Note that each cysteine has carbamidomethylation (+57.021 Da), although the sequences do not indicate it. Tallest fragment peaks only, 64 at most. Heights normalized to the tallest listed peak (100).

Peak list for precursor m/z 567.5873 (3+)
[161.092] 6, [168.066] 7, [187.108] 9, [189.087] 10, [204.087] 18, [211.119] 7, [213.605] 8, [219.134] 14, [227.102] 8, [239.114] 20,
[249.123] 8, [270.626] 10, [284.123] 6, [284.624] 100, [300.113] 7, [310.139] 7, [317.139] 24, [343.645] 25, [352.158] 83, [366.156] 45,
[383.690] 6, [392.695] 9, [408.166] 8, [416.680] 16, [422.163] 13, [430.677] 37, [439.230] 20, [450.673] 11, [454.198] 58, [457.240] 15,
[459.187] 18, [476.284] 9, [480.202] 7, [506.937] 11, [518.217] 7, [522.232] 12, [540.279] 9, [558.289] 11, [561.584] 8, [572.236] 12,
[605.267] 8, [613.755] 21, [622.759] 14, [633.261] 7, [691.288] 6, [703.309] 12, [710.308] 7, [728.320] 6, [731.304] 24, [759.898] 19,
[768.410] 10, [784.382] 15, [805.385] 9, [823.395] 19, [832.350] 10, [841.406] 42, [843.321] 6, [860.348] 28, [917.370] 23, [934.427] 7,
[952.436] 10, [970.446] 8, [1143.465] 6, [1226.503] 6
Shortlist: {"CRHNYEGPETHTSL": "near certain"}
Mods: only the fixed ones
Chemical formula: C70H105N23O25S
Precursor mass error: +1.6 ppm
Cleavages seen: 10 of 13
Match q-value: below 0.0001
Neutral mass: 1699.740 Da
What each peak is:
[161.092] 6 <internal-TS-CO>, [168.066] 7 <none>, [187.108] 9 <none>, [189.087] 10 <internal-TS>, [204.087] 18 <none>, [211.119] 7 <internal-TH-CO>, [213.605] 8 <none>, [219.134] 14 <y2+>, [227.102] 8 <internal-PE>, [239.114] 20 <internal-TH>,
[249.123] 8 <none>, [270.626] 10 <none>, [284.123] 6 <internal-EGP>, [284.624] 100 <b4++>, [300.113] 7 <b2-NH3+>, [310.139] 7 <none>, [317.139] 24 <b2+>, [343.645] 25 <none>, [352.158] 83 <none>, [366.156] 45 <b5++>,
[383.690] 6 <y7-H2O++>, [392.695] 9 <y7++>, [408.166] 8 <none>, [416.680] 16 <none>, [422.163] 13 <b6-NH3++>, [430.677] 37 <b6++>, [439.230] 20 <y4-H2O+>, [450.673] 11 <b7-NH3++>, [454.198] 58 <b3+>, [457.240] 15 <y4+>,
[459.187] 18 <b7++>, [476.284] 9 <none>, [480.202] 7 <none>, [506.937] 11 <none>, [518.217] 7 <none>, [522.232] 12 <none>, [540.279] 9 <y5-H2O+>, [558.289] 11 <y5+>, [561.584] 8 <p-H2O+++>, [572.236] 12 <b9++>,
[605.267] 8 <none>, [613.755] 21 <b10-H2O++>, [622.759] 14 <b10++>, [633.261] 7 <none>, [691.288] 6 <b11++>, [703.309] 12 <a5+>, [710.308] 7 <none>, [728.320] 6 <none>, [731.304] 24 <b5+>, [759.898] 19 <none>,
[768.410] 10 <none>, [784.382] 15 <y7+>, [805.385] 9 <none>, [823.395] 19 <y8-H2O+>, [832.350] 10 <a6+>, [841.406] 42 <y8+>, [843.321] 6 <b6-NH3+>, [860.348] 28 <b6+>, [917.370] 23 <b7+>, [934.427] 7 <none>,
[952.436] 10 <y9-H2O+>, [970.446] 8 <y9+>, [1143.465] 6 <b9+>, [1226.503] 6 <b10-H2O+>

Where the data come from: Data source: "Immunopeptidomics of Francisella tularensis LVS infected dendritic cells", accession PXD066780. These peptides were analyzed without prior protease digestion. Instrument used: Q Exactive.